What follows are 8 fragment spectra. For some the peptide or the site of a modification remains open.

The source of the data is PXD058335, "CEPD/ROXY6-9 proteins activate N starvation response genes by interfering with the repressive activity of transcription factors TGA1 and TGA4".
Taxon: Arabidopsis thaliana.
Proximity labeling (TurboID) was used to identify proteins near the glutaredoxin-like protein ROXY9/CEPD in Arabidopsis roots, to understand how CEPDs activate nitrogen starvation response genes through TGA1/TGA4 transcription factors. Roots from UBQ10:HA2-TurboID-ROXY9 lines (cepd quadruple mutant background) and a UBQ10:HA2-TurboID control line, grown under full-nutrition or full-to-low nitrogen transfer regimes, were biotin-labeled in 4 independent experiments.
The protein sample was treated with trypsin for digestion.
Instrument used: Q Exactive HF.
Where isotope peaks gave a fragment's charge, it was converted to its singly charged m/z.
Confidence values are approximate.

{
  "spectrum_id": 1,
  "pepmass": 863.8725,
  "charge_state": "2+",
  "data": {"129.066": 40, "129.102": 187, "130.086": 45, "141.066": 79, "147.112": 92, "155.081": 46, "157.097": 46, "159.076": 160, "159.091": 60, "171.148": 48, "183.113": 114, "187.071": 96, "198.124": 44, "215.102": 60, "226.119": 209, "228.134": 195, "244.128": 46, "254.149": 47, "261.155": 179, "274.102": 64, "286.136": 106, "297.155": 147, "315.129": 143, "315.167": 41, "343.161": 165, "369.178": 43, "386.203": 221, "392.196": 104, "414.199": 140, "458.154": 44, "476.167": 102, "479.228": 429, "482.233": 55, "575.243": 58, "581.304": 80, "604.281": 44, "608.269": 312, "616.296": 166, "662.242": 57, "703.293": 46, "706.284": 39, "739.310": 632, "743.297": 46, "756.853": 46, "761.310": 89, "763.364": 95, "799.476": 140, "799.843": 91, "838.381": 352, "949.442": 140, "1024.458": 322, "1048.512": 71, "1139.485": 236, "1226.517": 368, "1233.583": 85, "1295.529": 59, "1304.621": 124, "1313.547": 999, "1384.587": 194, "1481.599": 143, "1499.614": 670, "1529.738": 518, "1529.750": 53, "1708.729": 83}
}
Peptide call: AGVN(deam)ASSDWVMESMNK (0.99)
Matched peaks:
m/z 129.066: b2
m/z 129.102: y1-18
m/z 130.086: y1-17
m/z 141.066: internal AS-18
m/z 147.112: y1
m/z 157.097: internal GV
m/z 159.076: internal AS
m/z 159.091: immonium W
m/z 187.071: internal N(deam)A
m/z 215.102: internal VN(deam)
m/z 228.134: b3
m/z 244.128: y2-17
m/z 261.155: y2
m/z 274.102: internal N(deam)AS
m/z 315.167: a4
m/z 343.161: b4
m/z 386.203: a5
m/z 392.196: y3
m/z 414.199: b5
m/z 479.228: y4
m/z 608.269: y5
m/z 703.293: b8
m/z 739.310: y6
m/z 799.843: y14^2
m/z 838.381: y7
m/z 1024.458: y8
m/z 1139.485: y9
m/z 1226.517: y10
m/z 1295.529: y11-18
m/z 1313.547: y11
m/z 1384.587: y12
m/z 1481.599: y13-18
m/z 1499.614: y13

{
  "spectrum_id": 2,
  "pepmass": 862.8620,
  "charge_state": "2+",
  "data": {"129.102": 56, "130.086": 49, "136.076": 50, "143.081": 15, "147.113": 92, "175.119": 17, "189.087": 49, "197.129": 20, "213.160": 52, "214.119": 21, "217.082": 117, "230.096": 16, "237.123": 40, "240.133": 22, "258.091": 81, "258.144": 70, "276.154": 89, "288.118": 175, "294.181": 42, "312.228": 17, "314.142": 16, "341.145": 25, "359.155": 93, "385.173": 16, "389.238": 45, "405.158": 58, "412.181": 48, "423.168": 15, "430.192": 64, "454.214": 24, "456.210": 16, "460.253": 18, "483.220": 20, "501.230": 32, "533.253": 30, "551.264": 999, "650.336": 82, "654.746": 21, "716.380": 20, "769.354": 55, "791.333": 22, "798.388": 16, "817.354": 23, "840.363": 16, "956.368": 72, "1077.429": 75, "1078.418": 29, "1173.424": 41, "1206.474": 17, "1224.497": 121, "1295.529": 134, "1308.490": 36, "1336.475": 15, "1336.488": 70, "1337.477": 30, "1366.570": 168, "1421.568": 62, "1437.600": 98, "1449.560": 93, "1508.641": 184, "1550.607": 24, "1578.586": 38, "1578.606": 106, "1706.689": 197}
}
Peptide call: SEAAAAFGNDGC(cam)YLEK and a sodium ion in place of a proton (+21.982 Da), position not fixed by the fragments (0.90)
Matched peaks:
m/z 129.102: y1-18
m/z 130.086: y1-17
m/z 136.076: immonium Y
m/z 143.081: internal AA
m/z 147.113: y1
m/z 189.087: a2
m/z 214.119: internal AAA
m/z 217.082: b2
m/z 258.144: y2-18
m/z 276.154: y2
m/z 288.118: b3
m/z 341.145: b4-18
m/z 359.155: b4
m/z 389.238: y3
m/z 412.181: b5-18
m/z 430.192: b5
m/z 483.220: b6-18
m/z 501.230: b6
m/z 769.354: y6
m/z 956.368: b10
m/z 1077.429: y9
m/z 1173.424: b12
m/z 1206.474: y10-18
m/z 1224.497: y10
m/z 1295.529: y11
m/z 1308.490: a13
m/z 1336.488: b13
m/z 1366.570: y12
m/z 1421.568: a14
m/z 1437.600: y13
m/z 1449.560: b14
m/z 1508.641: y14
m/z 1550.607: a15
m/z 1578.606: b15

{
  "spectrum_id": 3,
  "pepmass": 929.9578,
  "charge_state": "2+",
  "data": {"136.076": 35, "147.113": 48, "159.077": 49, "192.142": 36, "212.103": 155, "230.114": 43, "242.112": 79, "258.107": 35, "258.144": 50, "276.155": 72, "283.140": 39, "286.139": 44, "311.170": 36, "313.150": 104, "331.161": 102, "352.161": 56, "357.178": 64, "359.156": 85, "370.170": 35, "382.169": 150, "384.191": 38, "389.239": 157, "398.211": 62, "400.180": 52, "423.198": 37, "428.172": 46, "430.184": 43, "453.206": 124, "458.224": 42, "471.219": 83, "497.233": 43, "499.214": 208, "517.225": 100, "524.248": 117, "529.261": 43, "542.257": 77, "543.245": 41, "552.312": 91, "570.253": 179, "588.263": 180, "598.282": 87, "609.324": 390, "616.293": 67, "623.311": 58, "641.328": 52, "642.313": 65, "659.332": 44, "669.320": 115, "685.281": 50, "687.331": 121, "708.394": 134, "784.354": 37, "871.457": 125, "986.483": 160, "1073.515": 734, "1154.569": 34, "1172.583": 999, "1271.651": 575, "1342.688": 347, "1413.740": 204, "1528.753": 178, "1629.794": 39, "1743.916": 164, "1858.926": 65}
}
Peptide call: ASATS(fo)AAVVSDYVGYLEK (0.90)
Matched peaks:
m/z 136.076: immonium Y
m/z 147.113: y1
m/z 159.077: b2
m/z 212.103: b3-18
m/z 230.114: b3
m/z 258.107: internal S(fo)AA
m/z 258.144: y2-18
m/z 276.155: y2
m/z 313.150: b4-18
m/z 331.161: b4
m/z 357.178: internal S(fo)AAV
m/z 359.156: internal ATS(fo)A
m/z 389.239: y3
m/z 499.214: b6-18
m/z 517.225: b6
m/z 570.253: b7-18
m/z 588.263: b7
m/z 609.324: y5
m/z 659.332: a8
m/z 669.320: b8-18
m/z 687.331: b8
m/z 708.394: y6
m/z 871.457: y7
m/z 986.483: y8
m/z 1073.515: y9
m/z 1154.569: y10-18
m/z 1172.583: y10
m/z 1271.651: y11
m/z 1342.688: y12
m/z 1528.753: y14
m/z 1629.794: y15

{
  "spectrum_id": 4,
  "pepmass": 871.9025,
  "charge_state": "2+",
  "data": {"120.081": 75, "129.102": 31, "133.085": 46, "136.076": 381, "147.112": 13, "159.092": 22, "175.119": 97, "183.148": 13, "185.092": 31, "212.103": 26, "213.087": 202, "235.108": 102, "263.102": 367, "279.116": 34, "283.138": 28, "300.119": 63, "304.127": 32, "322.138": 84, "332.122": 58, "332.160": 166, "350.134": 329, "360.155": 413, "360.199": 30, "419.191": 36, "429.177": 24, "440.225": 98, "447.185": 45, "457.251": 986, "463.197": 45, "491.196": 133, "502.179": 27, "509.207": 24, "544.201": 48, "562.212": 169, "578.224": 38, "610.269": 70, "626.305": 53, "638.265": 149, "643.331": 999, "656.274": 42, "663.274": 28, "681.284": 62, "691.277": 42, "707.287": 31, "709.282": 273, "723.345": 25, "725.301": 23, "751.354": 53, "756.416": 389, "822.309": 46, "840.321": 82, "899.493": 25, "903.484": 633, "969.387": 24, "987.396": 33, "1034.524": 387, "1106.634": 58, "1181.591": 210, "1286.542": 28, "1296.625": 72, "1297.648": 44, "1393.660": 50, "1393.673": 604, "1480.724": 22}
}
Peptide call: (fo)-AYSPDFMFIWPNAR (0.85); alternatively anything else (0.15)
Matched peaks:
m/z 120.081: immonium F
m/z 136.076: immonium Y
m/z 159.092: immonium W
m/z 175.119: y1
m/z 185.092: internal SP
m/z 212.103: internal PN
m/z 213.087: internal PD
m/z 235.108: a2
m/z 263.102: b2
m/z 279.116: internal FM
m/z 283.138: internal PNA
m/z 300.119: internal SPD
m/z 322.138: a3
m/z 332.122: b3-18
m/z 350.134: b3
m/z 360.155: internal PDF
m/z 360.199: y3
m/z 419.191: a4
m/z 429.177: b4-18
m/z 440.225: y4-17
m/z 447.185: b4
m/z 457.251: y4
m/z 491.196: internal PDFM
m/z 544.201: b5-18
m/z 562.212: b5
m/z 626.305: y5-17
m/z 638.265: internal PDFMF
m/z 643.331: y5
m/z 681.284: a6
m/z 691.277: b6-18
m/z 709.282: b6
m/z 756.416: y6
m/z 822.309: b7-18
m/z 840.321: b7
m/z 903.484: y7
m/z 969.387: b8-18
m/z 987.396: b8
m/z 1034.524: y8
m/z 1181.591: y9
m/z 1296.625: y10
m/z 1393.673: y11

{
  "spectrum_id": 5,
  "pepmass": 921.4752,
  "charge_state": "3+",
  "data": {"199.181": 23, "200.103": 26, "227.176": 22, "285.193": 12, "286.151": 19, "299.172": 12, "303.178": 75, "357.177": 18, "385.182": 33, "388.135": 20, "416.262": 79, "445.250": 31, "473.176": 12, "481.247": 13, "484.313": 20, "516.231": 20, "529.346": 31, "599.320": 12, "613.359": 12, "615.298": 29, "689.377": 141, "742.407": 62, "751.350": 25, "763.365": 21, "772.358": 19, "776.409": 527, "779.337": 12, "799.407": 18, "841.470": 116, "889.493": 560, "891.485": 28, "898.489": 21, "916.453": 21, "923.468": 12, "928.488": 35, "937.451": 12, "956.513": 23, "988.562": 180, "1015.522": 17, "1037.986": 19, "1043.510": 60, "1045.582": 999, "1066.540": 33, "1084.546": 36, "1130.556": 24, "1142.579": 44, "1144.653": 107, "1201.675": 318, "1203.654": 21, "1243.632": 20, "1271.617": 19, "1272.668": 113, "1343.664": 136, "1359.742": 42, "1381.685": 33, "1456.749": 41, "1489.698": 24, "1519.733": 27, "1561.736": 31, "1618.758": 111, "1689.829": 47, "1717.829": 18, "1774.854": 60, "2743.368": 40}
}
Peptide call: ILKEEEVSSS(fo)LC(cam)SAGVGVISC(cam)IIQR (0.45); alternatively ILKEEEVSS(fo)SLC(cam)SAGVGVISC(cam)IIQR (0.35); alternatively ILKEEEVS(fo)SSLC(cam)SAGVGVISC(cam)IIQR (0.05)
Localization is not certain.
Matched peaks for the first candidate:
m/z 199.181: a2
m/z 227.176: b2
m/z 286.151: y2-17
m/z 303.178: y2
m/z 388.135: internal EEE
m/z 416.262: y3
m/z 445.250: y7^2
m/z 484.313: b4
m/z 516.231: internal KEEE
m/z 529.346: y4
m/z 613.359: b5
m/z 689.377: y5
m/z 776.409: y6
m/z 841.470: b7
m/z 889.493: y7
m/z 988.562: y8
m/z 1015.522: b9
m/z 1045.582: y9
m/z 1130.556: b10
m/z 1144.653: y10
m/z 1201.675: y11
m/z 1243.632: b11
m/z 1359.742: y13
m/z 1561.736: b14
m/z 1618.758: b15
m/z 1689.829: a16
m/z 1717.829: b16
m/z 1774.854: b17

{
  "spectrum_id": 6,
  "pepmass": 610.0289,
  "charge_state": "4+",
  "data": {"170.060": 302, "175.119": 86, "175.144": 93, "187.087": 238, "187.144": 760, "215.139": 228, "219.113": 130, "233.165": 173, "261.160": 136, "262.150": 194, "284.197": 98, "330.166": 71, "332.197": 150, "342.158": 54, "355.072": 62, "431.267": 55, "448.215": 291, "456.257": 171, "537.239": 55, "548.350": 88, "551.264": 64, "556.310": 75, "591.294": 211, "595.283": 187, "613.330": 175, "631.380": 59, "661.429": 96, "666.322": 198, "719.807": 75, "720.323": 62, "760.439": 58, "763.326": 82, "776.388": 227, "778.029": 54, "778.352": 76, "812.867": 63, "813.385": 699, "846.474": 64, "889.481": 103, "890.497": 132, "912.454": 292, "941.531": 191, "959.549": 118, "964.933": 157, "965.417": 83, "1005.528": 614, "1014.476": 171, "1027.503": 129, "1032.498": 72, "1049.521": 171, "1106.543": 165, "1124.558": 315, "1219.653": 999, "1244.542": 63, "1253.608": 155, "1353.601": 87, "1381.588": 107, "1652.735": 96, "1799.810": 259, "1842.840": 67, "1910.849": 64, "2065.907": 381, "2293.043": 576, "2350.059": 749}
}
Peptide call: SGGGIHEFSD(-h2o)SQFGHVFAFGESR (0.70); alternatively SGGGIHE(-h2o)FSDSQFGHVFAFGESR (0.05); alternatively SGGGIHEFS(-h2o)DSQFGHVFAFGESR (0.05); alternatively SGGGIHEFSDS(-h2o)QFGHVFAFGESR (0.05); alternatively anything else (0.15)
Localization is not certain.
Matched peaks for the first candidate:
m/z 175.119: y1
m/z 219.113: internal FA
m/z 262.150: y2
m/z 342.158: internal FGH
m/z 448.215: y4
m/z 595.283: y5
m/z 666.322: y6
m/z 763.326: b15^2
m/z 812.867: b16^2
m/z 813.385: y7
m/z 912.454: y8
m/z 964.933: y17^2
m/z 1032.498: y9-17
m/z 1049.521: y9
m/z 1106.543: y10
m/z 1253.608: y11
m/z 1652.735: y15
m/z 1799.810: y16
m/z 1842.840: b18
m/z 1910.849: y17-18
m/z 2065.907: y18
m/z 2293.043: y21
m/z 2350.059: y22

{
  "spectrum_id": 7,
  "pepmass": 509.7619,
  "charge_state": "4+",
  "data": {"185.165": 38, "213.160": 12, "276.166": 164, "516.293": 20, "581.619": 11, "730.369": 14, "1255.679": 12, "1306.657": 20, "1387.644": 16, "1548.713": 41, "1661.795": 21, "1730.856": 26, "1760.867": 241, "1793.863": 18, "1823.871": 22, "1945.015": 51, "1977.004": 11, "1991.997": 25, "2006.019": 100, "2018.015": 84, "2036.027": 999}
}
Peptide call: unidentified

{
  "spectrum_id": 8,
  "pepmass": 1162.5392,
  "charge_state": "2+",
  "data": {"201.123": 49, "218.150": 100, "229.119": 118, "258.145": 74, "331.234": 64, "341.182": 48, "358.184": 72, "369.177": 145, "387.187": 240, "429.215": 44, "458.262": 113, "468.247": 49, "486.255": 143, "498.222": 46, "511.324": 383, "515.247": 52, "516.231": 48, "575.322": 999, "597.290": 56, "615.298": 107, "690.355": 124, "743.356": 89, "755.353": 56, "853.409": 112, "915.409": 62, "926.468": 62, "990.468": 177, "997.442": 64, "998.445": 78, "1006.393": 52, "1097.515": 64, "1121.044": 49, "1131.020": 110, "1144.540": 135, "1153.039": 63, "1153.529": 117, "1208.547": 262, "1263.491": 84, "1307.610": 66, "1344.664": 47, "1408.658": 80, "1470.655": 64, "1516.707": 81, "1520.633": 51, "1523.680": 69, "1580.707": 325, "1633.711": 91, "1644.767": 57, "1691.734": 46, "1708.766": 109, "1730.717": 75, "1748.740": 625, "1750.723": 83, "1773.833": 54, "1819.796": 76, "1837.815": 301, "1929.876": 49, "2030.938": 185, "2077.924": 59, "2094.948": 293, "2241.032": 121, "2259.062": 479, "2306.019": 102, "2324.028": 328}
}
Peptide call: VETGVEQGDTVSMHYDPM(ox)IAK isolated at M+1 (0.98)
Matched peaks:
m/z 201.123: a2
m/z 218.150: y2
m/z 229.119: b2
m/z 258.145: internal TGV
m/z 331.234: y3
m/z 369.177: b4-18
m/z 387.187: b4
m/z 429.215: internal PM(ox)IA
m/z 458.262: a5
m/z 468.247: b5-18
m/z 486.255: b5
m/z 511.324: y5-64
m/z 575.322: y5
m/z 597.290: b6-18
m/z 615.298: b6
m/z 690.355: y6
m/z 743.356: b7
m/z 853.409: y7
m/z 915.409: b9
m/z 926.468: y8-64
m/z 990.468: y8
m/z 998.445: b10-18
m/z 1097.515: b11-18
m/z 1144.540: y10-64
m/z 1153.529: precursor-17^2
m/z 1208.547: y10
m/z 1307.610: y11
m/z 1344.664: y12-64
m/z 1408.658: y12
m/z 1470.655: b14
m/z 1516.707: y14-64
m/z 1523.680: y13
m/z 1580.707: y14
m/z 1633.711: b15
m/z 1644.767: y15-64
m/z 1691.734: y15-17
m/z 1708.766: y15
m/z 1730.717: b16-18
m/z 1748.740: b16
m/z 1819.796: y16-18
m/z 1837.815: y16
m/z 2030.938: y19-64
m/z 2077.924: y19-17
m/z 2094.948: y19